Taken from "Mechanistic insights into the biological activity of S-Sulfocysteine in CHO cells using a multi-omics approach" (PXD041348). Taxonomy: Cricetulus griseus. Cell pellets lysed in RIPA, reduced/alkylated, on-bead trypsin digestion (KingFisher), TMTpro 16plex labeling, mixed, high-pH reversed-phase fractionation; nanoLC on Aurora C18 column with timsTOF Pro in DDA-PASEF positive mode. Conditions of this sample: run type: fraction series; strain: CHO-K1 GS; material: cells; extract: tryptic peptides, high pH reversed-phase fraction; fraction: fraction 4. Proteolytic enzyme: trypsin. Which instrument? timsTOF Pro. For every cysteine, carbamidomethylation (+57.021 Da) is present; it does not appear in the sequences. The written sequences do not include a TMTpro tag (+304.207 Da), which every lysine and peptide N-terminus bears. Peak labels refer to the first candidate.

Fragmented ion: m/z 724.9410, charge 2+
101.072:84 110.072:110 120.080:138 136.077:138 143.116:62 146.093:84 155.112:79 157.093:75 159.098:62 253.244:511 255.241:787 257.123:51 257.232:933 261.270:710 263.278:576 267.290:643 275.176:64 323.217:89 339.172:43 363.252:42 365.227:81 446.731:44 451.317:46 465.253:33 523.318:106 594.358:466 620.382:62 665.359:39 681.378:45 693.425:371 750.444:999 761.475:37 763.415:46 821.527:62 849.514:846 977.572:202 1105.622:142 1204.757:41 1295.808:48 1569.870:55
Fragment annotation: 101.072 (imm Q), 120.080 (imm F), 523.318 (b2), 594.358 (b3), 693.425 (b4), 750.444 (b5), 849.514 (b6), 977.572 (b7), 1105.622 (b8)
Call: AFAVGVQQVLL (confidence 0.99)
Calculated mass: 1447.8723 Da
Matched intensity: 37%
Neutral mass: 1447.867 Da
Peptide ends: one end was not made by the enzyme
Residues whose order the peaks leave open: A1-F2, V9-L11